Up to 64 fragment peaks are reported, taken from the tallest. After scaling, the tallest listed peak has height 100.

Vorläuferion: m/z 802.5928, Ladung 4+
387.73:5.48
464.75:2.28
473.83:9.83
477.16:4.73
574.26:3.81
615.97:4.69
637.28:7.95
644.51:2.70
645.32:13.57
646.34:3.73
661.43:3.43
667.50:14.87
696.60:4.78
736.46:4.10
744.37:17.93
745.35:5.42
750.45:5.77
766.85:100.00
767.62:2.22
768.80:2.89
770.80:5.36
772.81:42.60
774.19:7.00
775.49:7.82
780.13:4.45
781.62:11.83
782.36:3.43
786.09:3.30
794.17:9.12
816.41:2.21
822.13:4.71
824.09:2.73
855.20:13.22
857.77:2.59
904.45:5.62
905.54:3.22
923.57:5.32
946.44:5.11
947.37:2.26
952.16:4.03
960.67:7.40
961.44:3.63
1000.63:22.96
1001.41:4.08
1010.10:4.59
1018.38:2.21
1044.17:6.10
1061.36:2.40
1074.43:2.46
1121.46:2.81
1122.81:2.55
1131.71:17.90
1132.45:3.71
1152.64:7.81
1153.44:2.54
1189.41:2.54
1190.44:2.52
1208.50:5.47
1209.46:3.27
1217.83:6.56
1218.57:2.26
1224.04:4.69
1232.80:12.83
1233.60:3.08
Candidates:
1. (tmt)-TENAVC(cam)GC(cam)SPGHFC(cam)IVQDGDHC(cam)AAC(cam)R - 99%
Mods: a TMT 6/10/11-plex tag on the N-terminus, carbamidomethylation on C6, carbamidomethylation on C8, carbamidomethylation on C14, carbamidomethylation on C22 and carbamidomethylation on C25 | Molecular formula: C125[13C]4H200N41[15N]O44S5 | Mass error: +0.3 ppm | Explained intensity: 48% | Bonds covered: 12 of 25 | Taxon: Homo sapiens | Measured neutral mass: 3206.342 Da | Order not shown by the fragments: T1-N3, G7-C8, P10-F13, C14-V16, G19-H21, A23-R26
Ions assigned: 772.81 -> y13-18^2 or y13-17^2 | 1000.63 -> y17^2 | 744.37 -> b5 | 1131.71 -> b18^2 | 667.50 -> y17^3 | 645.32 -> b4 | 855.20 -> y22^3 or y14^2 | 1232.80 -> y21^2 | 781.62 -> y13^2 | 473.83 -> y8^2 | 637.28 -> y5 | 904.45 -> b6 | 1208.50 -> b9 | 745.35 -> b5 iso1 | 946.44 -> y8 | 477.16 -> y4 | 1010.10 -> b16^2 | 574.26 -> b3 | 646.34 -> b4 iso1 | 1209.46 -> b9 iso1 | 905.54 -> b6 iso1 | 1121.46 -> b8 | 1189.41 -> y10 | 1061.36 -> y9 | 947.37 -> y8 iso1

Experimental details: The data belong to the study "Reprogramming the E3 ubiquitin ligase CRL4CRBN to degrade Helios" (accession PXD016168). Organism: Homo sapiens. Digestion: trypsin. The mass spectrometer used was Orbitrap Fusion Lumos, with CID as the fragmentation method. Fragment tolerance: 0.5 m/z.